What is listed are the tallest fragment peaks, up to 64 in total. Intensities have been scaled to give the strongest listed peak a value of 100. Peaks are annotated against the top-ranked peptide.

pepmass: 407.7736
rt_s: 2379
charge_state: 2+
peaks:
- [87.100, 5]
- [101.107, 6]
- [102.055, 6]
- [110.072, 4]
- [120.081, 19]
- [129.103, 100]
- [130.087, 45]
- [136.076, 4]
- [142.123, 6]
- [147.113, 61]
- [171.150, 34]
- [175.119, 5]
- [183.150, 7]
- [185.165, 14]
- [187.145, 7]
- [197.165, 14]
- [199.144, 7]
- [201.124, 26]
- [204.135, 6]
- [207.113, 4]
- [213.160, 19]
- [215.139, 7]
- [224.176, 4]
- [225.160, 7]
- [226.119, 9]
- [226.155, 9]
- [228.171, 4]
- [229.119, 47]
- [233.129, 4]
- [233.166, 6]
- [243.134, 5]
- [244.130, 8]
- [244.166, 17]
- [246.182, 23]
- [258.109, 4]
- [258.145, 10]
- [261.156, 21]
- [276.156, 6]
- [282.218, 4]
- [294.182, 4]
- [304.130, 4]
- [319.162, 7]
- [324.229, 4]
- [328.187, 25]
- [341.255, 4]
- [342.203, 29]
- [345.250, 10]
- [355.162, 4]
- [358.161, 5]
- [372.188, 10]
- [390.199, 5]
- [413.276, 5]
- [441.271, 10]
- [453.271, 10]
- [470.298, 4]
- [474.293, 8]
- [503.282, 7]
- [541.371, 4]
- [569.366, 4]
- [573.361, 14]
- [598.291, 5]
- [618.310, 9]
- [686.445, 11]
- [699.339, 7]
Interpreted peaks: y(1) = 147.113 | y(2) = 246.182 | y(3) = 345.250 | y(4) = 474.293 | y(5) = 573.361 | y(6) = 686.445 | b(3) = 341.255 | b(4) = 470.298 | b(5) = 569.366 | y(1)-H2O = 129.103 | y(1)-NH3 = 130.087 | y(2)-H2O = 228.171 | b(2)-H2O = 224.176 | b(2)-NH3 = 225.160 | b(3)-NH3 = 324.229 | b(4)-NH3 = 453.271 | a(1) = 101.107 | a(5) = 541.371 | int VEV = 328.187 | int LVE = 342.203 | int LVEV = 441.271 | imm. E = 102.055
Best hit: KLVEVVK
Chance of being right: 0.99
Precursor mass error: +0.3 ppm
Share of listed intensity explained: 49%
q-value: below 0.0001
Order not fixed by the main ion series: none

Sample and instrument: organism=Fusobacterium nucleatum subsp. nucleatum ATCC 23726. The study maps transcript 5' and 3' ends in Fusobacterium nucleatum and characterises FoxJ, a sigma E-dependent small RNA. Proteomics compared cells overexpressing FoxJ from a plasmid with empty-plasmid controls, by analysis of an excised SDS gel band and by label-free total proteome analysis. Sample conditions: strain: ATCC 23726; material: cells; genome: NZ_CP028109.1. The proteins underwent trypsin digestion. Spectra were recorded on Orbitrap Fusion using HCD fragmentation.